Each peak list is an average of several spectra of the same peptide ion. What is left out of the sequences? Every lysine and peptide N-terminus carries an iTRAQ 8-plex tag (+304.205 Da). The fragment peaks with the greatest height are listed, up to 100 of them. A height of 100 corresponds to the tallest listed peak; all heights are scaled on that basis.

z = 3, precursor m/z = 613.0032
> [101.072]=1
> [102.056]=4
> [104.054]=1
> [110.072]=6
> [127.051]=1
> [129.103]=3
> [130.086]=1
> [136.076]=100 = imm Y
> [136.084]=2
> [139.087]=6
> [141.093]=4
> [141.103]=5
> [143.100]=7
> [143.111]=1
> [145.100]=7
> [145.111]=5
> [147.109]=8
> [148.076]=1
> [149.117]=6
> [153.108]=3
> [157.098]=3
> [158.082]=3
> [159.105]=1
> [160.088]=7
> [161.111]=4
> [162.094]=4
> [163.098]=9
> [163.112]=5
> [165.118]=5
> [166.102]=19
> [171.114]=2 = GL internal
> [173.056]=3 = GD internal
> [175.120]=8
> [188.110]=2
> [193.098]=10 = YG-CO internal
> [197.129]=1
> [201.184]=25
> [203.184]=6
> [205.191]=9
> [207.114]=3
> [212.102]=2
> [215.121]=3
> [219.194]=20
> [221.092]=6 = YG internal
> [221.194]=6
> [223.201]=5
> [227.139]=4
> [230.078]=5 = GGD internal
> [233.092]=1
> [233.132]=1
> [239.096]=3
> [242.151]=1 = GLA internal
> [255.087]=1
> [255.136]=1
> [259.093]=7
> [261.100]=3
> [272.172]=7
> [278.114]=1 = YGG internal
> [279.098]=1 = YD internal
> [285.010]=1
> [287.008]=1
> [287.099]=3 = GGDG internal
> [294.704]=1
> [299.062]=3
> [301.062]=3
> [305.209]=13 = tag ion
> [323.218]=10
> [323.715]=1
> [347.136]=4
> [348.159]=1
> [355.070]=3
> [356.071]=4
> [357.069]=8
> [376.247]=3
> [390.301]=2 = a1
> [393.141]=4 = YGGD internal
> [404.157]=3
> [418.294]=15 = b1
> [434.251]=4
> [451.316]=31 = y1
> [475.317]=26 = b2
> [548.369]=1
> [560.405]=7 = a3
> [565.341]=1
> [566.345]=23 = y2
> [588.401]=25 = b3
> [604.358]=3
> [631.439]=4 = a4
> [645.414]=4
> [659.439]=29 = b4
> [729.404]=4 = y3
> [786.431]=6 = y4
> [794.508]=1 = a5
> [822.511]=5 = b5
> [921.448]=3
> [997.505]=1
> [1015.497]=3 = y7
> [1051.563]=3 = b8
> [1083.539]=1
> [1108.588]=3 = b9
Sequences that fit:
#1 LGLAYGGDGYDK [very high, 99%]
Modifications: only the fixed ones
Explained intensity: 51%
Bond coverage: 9 of 11
Residues whose order the peaks leave open: G6-D8

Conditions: The sample was taken from Escherichia coli. The experiment used HCD for fragmentation.